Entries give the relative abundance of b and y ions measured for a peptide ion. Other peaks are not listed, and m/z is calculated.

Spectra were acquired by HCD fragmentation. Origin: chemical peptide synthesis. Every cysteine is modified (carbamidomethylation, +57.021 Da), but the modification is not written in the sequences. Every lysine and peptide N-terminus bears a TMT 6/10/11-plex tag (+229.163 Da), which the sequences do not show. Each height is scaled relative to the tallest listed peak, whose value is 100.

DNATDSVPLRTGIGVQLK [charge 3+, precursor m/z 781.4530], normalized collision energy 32
Mz 345.197; int 16; ann b1
Mz 376.276; int 20; ann y1
Mz 459.240; int 6; ann b2
Mz 489.360; int 9; ann y2
Mz 530.277; int 6; ann b3
Mz 600.885; int 2; ann y9^2
Mz 617.418; int 7; ann y3
Mz 631.325; int 4; ann b4
Mz 649.849; int 10; ann b10^2
Mz 700.373; int 3; ann b11^2
Mz 705.953; int 16; ann y11^2
Mz 716.487; int 2; ann y4
Mz 728.883; int 2; ann b12^2
Mz 746.352; int 59; ann b5
Mz 755.488; int 3; ann y12^2
Mz 773.508; int 15; ann y5
Mz 785.425; int 2; ann b13^2
Mz 799.004; int 100; ann y13^2
Mz 813.936; int 3; ann b14^2
Mz 833.384; int 8; ann b6
Mz 856.517; int 4; ann y14^2
Mz 863.470; int 3; ann b15^2
Mz 886.592; int 2; ann y6
Mz 907.041; int 6; ann y15^2
Mz 927.500; int 6; ann b16^2
Mz 932.452; int 16; ann b7
Mz 942.559; int 6; ann y16^2
Mz 943.614; int 5; ann y7
Mz 984.042; int 4; ann b17^2
Mz 999.581; int 11; ann y17^2
Mz 1044.661; int 6; ann y8

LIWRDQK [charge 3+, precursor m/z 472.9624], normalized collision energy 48
Mz 343.254; int 100; ann b1
Mz 376.276; int 26; ann y1
Mz 388.235; int 2; ann y4^2
Mz 399.763; int 3; ann b4^2
Mz 456.338; int 42; ann b2
Mz 457.276; int 6; ann b5^2
Mz 481.274; int 2; ann y5^2
Mz 504.334; int 16; ann y2
Mz 537.817; int 2; ann y6^2
Mz 619.361; int 8; ann y3
Mz 642.418; int 5; ann b3

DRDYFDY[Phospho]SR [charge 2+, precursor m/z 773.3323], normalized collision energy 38
Mz 175.119; int 69; ann y1
Mz 262.151; int 10; ann y2
Mz 345.197; int 40; ann b1
Mz 390.198; int 3; ann b4^2
Mz 501.298; int 20; ann b2
Mz 505.181; int 100; ann y3
Mz 521.246; int 34; ann b6^2
Mz 601.237; int 25; ann y8^2
Mz 616.325; int 33; ann b3
Mz 620.208; int 11; ann y4
Mz 642.760; int 6; ann b7^2
Mz 767.276; int 10; ann y5
Mz 779.389; int 4; ann b4
Mz 926.457; int 4; ann b5
Mz 930.339; int 46; ann y6
Mz 1041.484; int 38; ann b6
Mz 1045.366; int 14; ann y7
Mz 1201.467; int 3; ann y8
Mz 1371.546; int 6; ann b8

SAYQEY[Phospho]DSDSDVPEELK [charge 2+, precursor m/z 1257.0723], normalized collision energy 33
Mz 317.202; int 13; ann b1
Mz 376.276; int 42; ann y1
Mz 388.239; int 22; ann b2
Mz 489.360; int 24; ann y2
Mz 551.303; int 22; ann b3
Mz 618.402; int 15; ann y3
Mz 679.361; int 20; ann b4
Mz 747.445; int 3; ann y4
Mz 808.404; int 18; ann b5
Mz 844.498; int 100; ann y5
Mz 943.566; int 41; ann y6
Mz 1051.433; int 8; ann b6
Mz 1058.593; int 5; ann y7
Mz 1145.625; int 27; ann y8
Mz 1166.460; int 25; ann b7
Mz 1253.492; int 2; ann b8
Mz 1260.652; int 4; ann y9
Mz 1347.684; int 18; ann y10
Mz 1368.519; int 22; ann b9
Mz 1455.551; int 2; ann b10
Mz 1462.711; int 3; ann y11
Mz 1570.578; int 28; ann b11
Mz 1669.647; int 22; ann b12
Mz 1705.741; int 3; ann y12
Mz 1895.742; int 2; ann b14